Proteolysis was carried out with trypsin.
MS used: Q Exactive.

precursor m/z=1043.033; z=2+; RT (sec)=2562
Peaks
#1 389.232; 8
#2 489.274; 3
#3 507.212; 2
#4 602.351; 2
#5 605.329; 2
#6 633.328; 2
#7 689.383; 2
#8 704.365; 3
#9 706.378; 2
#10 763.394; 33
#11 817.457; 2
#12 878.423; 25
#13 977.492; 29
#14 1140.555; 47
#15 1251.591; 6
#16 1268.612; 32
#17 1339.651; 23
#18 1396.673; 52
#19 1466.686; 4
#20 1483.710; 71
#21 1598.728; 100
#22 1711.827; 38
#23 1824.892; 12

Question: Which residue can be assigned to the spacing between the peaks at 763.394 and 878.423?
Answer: The residue matching the gap of 115.029 is aspartate (D), residue mass 115.027.

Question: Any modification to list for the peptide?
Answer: No, nothing to report.

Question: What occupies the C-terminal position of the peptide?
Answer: Arginine [R].

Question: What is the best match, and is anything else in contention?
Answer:
1) LFLLDSGAQYVDGTTDITR (high)

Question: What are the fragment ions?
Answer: y5 (605.329); y6 (706.378); y7 (763.394); y8 (878.423); y9 (977.492); y10 (1140.555); y11 (1268.612); y12 (1339.651); y13 (1396.673); y14 (1483.710); y15 (1598.728); y16 (1711.827); y17 (1824.892); b5 (602.351); b6 (689.383); b8 (817.457); y11-NH3 (1251.591); y14-NH3 (1466.686); internal FLLD (489.274)

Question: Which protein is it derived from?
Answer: Aminopeptidase P2 (APP2, Q8RY11), residues 502 to 520 (not unique: other genes encoding it, 4).

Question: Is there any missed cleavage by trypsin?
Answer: The peptide contains none.

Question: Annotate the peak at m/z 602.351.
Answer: m/z 602.351 = b5; the first 5 residues (LFLLD), charge 1+.